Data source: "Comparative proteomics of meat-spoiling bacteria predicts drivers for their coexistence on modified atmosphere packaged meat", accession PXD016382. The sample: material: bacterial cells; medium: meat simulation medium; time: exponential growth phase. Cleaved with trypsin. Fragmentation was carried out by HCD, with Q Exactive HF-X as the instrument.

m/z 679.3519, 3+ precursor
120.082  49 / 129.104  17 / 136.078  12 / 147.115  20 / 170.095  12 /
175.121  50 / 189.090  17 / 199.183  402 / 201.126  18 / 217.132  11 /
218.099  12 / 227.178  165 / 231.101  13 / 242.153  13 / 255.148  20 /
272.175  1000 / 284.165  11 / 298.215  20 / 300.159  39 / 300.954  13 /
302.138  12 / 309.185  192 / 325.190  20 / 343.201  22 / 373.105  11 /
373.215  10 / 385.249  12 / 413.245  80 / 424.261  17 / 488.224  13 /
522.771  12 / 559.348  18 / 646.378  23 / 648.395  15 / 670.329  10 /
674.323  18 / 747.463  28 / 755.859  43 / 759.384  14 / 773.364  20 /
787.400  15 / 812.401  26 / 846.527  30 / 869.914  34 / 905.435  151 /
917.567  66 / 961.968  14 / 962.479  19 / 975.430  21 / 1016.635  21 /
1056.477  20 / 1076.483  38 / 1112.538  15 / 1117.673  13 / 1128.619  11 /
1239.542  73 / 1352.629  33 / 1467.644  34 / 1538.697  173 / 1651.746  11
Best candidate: LIADIYTSDREPFAGDPR (99%)
PTMs: none
Elemental formula: C90H138N24O30
Monoisotopic mass: 2035.0011 Da
Cleavages seen: 10 of 17
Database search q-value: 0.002
Species: Leuconostoc gelidum
Precursor neutral mass: 2035.034 Da
Order not shown by the fragments: T7-D9, R10-E11, P12-D16
Peak identities: 120.082 is Imm-F; 136.078 is Imm-Y; 175.121 is y(1); 189.090 is TS internal; 199.183 is a(2); 227.178 is b(2); 255.148 is y(2)-17; 272.175 is y(2); 298.215 is b(3); 300.159 is IAD internal; 385.249 is a(4); 413.245 is b(4); 522.771 is y(9)^2; 674.323 is y(12)^2; 755.859 is y(13)^2; 759.384 is y(7); 812.401 is y(14)^2; 869.914 is y(15)^2; 905.435 is y(16)^2; 961.968 is y(17)^2